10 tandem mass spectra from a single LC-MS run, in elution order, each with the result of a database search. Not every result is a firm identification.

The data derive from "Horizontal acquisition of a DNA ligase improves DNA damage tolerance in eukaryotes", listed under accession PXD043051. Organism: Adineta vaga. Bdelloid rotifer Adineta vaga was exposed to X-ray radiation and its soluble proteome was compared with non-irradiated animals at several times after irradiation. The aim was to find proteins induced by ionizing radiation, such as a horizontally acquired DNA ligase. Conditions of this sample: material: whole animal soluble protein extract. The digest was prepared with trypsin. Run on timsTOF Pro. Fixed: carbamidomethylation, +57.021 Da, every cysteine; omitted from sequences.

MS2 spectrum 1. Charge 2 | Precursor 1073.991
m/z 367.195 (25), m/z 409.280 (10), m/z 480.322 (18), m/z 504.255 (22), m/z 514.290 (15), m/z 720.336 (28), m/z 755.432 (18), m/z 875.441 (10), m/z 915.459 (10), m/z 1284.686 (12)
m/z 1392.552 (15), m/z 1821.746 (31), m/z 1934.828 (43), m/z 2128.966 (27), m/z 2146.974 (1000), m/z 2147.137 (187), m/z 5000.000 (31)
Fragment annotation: 367.195 is y(3) +YGK, 504.255 is y(4) +H, 720.336 is y(6) +SE, 1392.552 is y(11), 1821.746 is y(15), 1934.828 is y(16) +L, 755.432 is b(7), 915.459 is b(8) +C, 409.280 is b(4)-H2O, 480.322 is b(5)-H2O, 2146.974 is prec
Peptide: VILTAEQCSDFYSEHYGK (90%)
Mods: only the fixed ones

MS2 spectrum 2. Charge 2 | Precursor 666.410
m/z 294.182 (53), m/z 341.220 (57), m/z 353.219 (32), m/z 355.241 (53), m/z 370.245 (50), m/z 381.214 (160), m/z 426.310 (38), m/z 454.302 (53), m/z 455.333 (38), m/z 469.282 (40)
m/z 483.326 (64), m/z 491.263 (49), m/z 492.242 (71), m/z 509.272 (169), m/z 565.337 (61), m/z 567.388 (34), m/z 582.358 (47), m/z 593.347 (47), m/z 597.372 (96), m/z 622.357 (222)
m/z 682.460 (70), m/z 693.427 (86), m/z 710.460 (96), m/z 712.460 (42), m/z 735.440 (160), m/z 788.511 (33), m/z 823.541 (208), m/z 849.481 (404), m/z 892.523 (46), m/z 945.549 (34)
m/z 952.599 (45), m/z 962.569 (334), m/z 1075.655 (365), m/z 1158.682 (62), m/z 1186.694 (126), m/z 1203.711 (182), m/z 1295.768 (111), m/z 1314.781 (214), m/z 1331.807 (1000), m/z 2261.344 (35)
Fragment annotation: 294.182 is y(2) +FK, 381.214 is y(3) +S, 509.272 is y(4) +Q, 622.357 is y(5) +L, 735.440 is y(6) +L, 849.481 is y(7) +N, 962.569 is y(8) +L, 1075.655 is y(9) +L, 1203.711 is y(10) +Q, 370.245 is b(3) +KQL, 483.326 is b(4) +L, 597.372 is b(5) +N, 710.460 is b(6) +L, 823.541 is b(7) +L, 491.263 is y(4)-H2O, 492.242 is y(4)-NH3, 945.549 is y(8)-NH3, 1186.694 is y(10)-NH3, 353.219 is b(3)-NH3, 693.427 is b(6)-NH3, 455.333 is a(4), 682.460 is a(6), 1331.807 is prec, 341.220 is int(LLN), 454.302 is int(LLNL)
Peptide: KQLLNLLQSFK (50%); or KQLLNLIQSFK (50%)

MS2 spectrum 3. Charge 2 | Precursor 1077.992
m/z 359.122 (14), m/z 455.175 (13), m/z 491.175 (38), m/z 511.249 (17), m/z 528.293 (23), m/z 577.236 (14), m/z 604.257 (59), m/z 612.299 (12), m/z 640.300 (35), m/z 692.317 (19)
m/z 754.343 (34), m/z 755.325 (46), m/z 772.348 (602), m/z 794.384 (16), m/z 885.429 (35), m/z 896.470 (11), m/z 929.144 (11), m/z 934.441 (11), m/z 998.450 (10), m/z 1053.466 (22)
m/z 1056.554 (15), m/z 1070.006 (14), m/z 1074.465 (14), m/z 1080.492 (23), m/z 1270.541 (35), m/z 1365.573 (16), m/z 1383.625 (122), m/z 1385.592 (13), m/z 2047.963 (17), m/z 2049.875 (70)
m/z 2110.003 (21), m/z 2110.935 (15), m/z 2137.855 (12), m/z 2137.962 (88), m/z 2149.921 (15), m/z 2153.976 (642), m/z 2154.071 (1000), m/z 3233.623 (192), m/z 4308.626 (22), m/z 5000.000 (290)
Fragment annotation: 491.175 is y(4), 604.257 is y(5) +L, 772.348 is y(7) +PA, 885.429 is y(8) +I, 794.384 is b(7), 1270.541 is b(11), 1383.625 is b(12) +I, 692.317 is b(12)^2+, 359.122 is y(3)-H2O, 754.343 is y(7)-H2O, 755.325 is y(7)-NH3, 511.249 is int(PALND), 640.300 is int(PALNDE)
Peptide: SVLHQDNEMDTIPALNDEN (90%)
Mods: none

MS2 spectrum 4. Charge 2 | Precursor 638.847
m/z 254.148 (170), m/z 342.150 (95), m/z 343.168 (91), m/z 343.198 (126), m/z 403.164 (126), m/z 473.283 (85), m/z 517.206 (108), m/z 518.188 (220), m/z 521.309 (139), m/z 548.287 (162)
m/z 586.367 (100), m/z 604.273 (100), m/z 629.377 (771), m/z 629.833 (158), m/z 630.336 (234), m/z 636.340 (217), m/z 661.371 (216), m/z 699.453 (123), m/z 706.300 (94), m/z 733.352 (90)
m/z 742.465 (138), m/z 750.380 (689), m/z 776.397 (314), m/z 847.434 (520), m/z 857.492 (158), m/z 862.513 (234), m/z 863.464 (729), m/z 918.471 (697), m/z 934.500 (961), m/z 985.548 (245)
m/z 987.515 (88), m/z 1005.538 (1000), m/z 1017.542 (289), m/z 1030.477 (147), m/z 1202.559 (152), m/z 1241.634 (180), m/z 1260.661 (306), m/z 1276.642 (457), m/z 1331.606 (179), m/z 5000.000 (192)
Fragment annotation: 521.309 is y(4), 636.340 is y(5) +D, 750.380 is y(6) +N, 863.464 is y(7) +L, 934.500 is y(8) +A, 1005.538 is y(9) +A, 343.198 is b(4), 733.352 is y(6)-NH3, 254.148 is b(3)-H2O, 630.336 is prec-NH3^2+
Peptide: ASIAALNDFNLK (50%); or ASIAALNDFNIK (50%)

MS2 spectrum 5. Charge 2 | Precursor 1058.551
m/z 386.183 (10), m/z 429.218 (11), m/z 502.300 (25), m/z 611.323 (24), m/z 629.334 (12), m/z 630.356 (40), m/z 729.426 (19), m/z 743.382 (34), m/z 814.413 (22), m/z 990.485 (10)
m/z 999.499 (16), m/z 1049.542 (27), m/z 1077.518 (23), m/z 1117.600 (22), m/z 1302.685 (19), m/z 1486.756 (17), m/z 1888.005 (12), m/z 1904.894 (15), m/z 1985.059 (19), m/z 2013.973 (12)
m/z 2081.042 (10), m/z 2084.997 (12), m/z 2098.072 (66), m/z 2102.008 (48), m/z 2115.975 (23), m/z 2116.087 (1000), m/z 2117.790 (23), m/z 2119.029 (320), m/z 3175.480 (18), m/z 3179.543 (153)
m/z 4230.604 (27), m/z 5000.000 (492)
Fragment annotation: 502.300 is y(4), 630.356 is y(5) +Q, 729.426 is y(6) +V, 1117.600 is y(10), 1302.685 is y(12) +GQ, 1888.005 is y(18), 1985.059 is y(19) +P, 429.218 is b(4), 629.334 is b(6) +SL, 814.413 is b(8) +GQ, 999.499 is b(10) +GQ, 1486.756 is b(15), 611.323 is b(6)-H2O, 1049.542 is prec-H2O^2+, 2116.087 is prec
Peptide: MPSLSLGQGQGPYAVQNIQK (90%)
Mods: none

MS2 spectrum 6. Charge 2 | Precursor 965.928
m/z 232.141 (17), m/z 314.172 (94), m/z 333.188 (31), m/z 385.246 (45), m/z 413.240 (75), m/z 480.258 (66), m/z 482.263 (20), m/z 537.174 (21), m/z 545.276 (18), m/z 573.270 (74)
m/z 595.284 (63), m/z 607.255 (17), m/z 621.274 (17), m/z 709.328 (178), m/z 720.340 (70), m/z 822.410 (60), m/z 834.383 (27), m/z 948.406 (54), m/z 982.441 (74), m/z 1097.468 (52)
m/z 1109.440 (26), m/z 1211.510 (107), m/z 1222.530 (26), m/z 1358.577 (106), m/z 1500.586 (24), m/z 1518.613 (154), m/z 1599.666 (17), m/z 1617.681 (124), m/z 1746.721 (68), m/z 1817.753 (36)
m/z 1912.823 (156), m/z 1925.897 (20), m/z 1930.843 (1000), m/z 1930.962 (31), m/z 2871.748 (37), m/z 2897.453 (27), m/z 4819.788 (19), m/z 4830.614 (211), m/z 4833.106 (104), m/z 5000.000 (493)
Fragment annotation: 232.141 is y(2) +GR, 333.188 is y(3) +T, 480.258 is y(4) +F, 595.284 is y(5) +D, 709.328 is y(6) +N, 822.410 is y(7) +I, 982.441 is y(8) +C, 1097.468 is y(9) +D, 1211.510 is y(10) +N, 1358.577 is y(11) +F, 1518.613 is y(12) +C, 1617.681 is y(13) +V, 1746.721 is y(14) +E, 1817.753 is y(15) +A, 314.172 is b(3) +IAE, 413.240 is b(4) +V, 573.270 is b(5) +C, 720.340 is b(6) +F, 834.383 is b(7) +N, 1109.440 is b(9) +DC, 1222.530 is b(10) +I, 1599.666 is y(13)-H2O, 385.246 is a(4), 545.276 is a(5), 1930.843 is prec, 537.174 is int(CFND)
Peptide: IAEVCFNDCINDFTGR (99%)
Mods: only the fixed ones

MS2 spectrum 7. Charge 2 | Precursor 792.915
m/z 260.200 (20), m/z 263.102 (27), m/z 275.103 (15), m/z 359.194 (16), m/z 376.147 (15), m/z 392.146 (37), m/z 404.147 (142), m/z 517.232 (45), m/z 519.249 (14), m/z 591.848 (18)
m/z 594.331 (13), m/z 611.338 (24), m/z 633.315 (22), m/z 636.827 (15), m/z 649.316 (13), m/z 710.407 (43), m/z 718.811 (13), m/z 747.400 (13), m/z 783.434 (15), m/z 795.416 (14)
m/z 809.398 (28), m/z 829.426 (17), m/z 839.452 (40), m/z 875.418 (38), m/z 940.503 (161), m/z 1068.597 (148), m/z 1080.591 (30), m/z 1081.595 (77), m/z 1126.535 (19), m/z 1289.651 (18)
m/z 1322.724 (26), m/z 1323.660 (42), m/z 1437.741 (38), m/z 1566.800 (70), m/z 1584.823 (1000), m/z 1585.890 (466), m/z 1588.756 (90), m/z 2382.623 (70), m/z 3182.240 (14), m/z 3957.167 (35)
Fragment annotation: 260.200 is y(2) +IK, 611.338 is y(5) +STY, 710.407 is y(6) +V, 839.452 is y(7) +E, 1081.595 is y(9) +KN, 1437.741 is y(12) +NEI, 875.418 is b(7), 1584.823 is prec
Peptide: FNEIKNEVSTYIK (90%)
Mods: none

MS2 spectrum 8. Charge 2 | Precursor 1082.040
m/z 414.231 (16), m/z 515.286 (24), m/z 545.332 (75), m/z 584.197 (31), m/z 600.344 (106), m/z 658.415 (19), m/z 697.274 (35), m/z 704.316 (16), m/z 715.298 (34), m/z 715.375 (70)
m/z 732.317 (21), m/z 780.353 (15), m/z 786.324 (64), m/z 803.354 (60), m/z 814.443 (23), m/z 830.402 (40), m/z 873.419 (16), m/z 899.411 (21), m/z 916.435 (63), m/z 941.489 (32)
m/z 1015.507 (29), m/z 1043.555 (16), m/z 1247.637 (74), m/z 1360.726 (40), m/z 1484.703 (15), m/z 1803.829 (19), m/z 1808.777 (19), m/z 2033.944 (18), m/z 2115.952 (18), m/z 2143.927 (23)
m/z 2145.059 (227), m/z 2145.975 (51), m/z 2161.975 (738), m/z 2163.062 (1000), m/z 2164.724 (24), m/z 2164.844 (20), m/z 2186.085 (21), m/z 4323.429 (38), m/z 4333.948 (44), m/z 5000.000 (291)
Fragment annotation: 600.344 is y(5), 715.375 is y(6) +D, 814.443 is y(7) +V, 1043.555 is y(9) +TQ, 1247.637 is y(11) +GF, 1360.726 is y(12) +I, 732.317 is b(6), 803.354 is b(7) +A, 916.435 is b(8) +I, 715.298 is b(6)-NH3, 786.324 is b(7)-NH3, 899.411 is b(8)-NH3, 704.316 is a(6), 2163.062 is prec
Peptide: QWCGSLAIGFTQVDPNTIR (90%)
Mods: only the fixed ones

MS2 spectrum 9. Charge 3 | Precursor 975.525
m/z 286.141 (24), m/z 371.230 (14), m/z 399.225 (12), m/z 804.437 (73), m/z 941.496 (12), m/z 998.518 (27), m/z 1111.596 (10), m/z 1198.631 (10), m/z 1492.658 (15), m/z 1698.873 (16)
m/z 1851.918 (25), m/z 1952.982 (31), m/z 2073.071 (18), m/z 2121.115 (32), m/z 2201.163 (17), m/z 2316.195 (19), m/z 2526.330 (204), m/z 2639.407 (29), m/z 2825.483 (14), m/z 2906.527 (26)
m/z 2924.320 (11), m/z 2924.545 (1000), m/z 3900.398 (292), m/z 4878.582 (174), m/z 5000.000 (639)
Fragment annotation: 804.437 is y(8), 941.496 is y(9) +H, 998.518 is y(10) +G, 1111.596 is y(11) +I, 1198.631 is y(12) +S, 1698.873 is y(17), 2073.071 is y(20) +FNL, 2201.163 is y(21) +K, 2316.195 is y(22) +D, 2526.330 is y(24) +PL, 2639.407 is y(25) +I, 2825.483 is y(27) +GE, 286.141 is b(3) +VGE, 399.225 is b(4) +I, 2121.115 is b(20), 371.230 is a(4), 2924.545 is prec
Peptide: VGEIPLDKFNLWGGSLSIGHPFGATGVR (85%); or none of these (15%)
Mods: none

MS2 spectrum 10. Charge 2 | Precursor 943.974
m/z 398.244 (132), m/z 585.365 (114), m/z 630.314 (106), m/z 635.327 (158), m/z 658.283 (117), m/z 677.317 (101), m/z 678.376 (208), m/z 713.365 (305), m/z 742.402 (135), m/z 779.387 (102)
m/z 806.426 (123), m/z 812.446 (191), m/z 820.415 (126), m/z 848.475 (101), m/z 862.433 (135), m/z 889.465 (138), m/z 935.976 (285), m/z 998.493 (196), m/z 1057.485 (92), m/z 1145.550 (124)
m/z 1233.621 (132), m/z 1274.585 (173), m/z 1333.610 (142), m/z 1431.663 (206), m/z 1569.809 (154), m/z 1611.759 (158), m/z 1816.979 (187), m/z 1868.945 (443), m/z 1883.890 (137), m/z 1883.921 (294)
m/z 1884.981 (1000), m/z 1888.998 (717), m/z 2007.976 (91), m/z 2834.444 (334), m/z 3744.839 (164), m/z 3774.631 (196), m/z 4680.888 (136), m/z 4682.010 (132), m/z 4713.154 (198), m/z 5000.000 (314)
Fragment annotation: 713.365 is y(6), 998.493 is y(9) +GVE, 1145.550 is y(10) +F, 1274.585 is y(11) +E, 742.402 is b(7), 889.465 is b(8) +F
Peptide: LVETGLEFGVEGFTNFK (90%)
Mods: none